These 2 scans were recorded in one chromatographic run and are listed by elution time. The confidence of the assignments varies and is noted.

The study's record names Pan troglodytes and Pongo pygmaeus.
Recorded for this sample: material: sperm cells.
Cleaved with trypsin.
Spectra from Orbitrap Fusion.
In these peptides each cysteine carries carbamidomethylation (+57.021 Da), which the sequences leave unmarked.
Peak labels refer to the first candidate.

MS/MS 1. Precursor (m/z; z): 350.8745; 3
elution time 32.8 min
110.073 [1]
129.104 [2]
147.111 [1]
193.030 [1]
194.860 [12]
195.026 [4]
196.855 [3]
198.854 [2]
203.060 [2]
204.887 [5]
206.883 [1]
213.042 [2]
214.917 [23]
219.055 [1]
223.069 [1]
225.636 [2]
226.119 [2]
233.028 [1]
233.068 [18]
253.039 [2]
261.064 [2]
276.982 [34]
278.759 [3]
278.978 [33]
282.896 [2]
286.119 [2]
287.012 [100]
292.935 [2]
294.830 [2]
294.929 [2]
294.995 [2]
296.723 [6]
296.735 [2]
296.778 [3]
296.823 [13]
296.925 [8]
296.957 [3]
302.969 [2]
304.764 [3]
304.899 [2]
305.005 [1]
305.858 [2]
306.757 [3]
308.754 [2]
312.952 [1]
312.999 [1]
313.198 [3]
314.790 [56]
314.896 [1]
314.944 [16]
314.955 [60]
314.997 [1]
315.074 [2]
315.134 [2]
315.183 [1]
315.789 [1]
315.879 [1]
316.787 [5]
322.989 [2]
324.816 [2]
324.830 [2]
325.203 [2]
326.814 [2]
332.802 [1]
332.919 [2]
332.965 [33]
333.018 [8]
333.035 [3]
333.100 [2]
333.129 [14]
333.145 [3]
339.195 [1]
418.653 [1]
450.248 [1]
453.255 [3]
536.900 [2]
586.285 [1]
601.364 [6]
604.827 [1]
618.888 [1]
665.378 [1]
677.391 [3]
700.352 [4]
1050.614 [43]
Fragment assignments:
147.111 y1+ +K
601.364 y6+
313.198 b3+ +RGV
225.636 b4++ +H
677.391 b7+ +GGI
339.195 b7++
1050.614 prec+
110.073 Imm-H
Best hit: RGVHGGILNK - high, 90%
Formula: C45H79N17O12 | Stretches of unproven order: R1-V3, G5-I7, L8-N9

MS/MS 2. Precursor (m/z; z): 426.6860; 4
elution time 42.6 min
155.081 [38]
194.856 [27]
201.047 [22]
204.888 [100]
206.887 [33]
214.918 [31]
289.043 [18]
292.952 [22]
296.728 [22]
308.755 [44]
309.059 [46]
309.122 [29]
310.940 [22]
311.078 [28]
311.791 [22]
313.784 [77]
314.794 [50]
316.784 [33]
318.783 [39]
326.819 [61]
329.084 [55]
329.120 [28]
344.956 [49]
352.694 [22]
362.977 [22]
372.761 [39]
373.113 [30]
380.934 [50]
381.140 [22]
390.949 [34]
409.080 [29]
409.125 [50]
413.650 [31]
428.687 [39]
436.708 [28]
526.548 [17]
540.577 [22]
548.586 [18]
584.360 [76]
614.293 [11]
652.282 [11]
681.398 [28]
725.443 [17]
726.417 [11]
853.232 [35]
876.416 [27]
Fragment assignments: no assignments
Best hit: no confident match